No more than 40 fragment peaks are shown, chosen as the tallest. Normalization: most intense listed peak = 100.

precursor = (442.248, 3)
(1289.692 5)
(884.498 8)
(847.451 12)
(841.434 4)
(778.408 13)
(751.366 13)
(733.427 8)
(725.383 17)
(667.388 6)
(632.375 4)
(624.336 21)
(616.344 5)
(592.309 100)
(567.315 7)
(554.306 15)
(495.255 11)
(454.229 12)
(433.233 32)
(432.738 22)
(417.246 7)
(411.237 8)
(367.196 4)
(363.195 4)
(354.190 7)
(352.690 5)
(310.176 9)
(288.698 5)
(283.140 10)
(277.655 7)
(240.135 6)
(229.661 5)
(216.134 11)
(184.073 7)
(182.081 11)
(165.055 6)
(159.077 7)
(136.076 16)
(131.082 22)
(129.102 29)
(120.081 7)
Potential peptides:
* KKFVETPGQKY (99%)
Modifications: none; Theoretical neutral mass: 1323.7187 Da; Share of listed intensity explained: 42%; Protein match: Lupus La protein (SSB, P05455); Precursor neutral mass: 1323.722 Da
Peak identities:
ion	m/z
imm F	120.081
b2++	129.102
imm Y	136.076
y1	182.081
PGQ internal	283.140
y2	310.176
PGQK internal	411.237
y4	495.255
y5	592.309
b5	632.375
b6	733.427
Probable co-eluting peptide: SATGLSKGY (2+), giving b2 159.077, y3 367.196, y4 454.229, y5 567.315, y6 624.336, y7 725.383

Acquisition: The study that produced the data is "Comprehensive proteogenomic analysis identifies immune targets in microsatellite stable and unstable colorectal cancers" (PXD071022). The sample derives from Homo sapiens. Conditions of this sample: material: primary tumor tissue (colon); clinical group: colorectal adenocarcinoma; extract: HLA class I peptides (W6/32 immunoprecipitation). Data were acquired on peptides that had not been treated with a protease. The measurements were made on Orbitrap Ascend.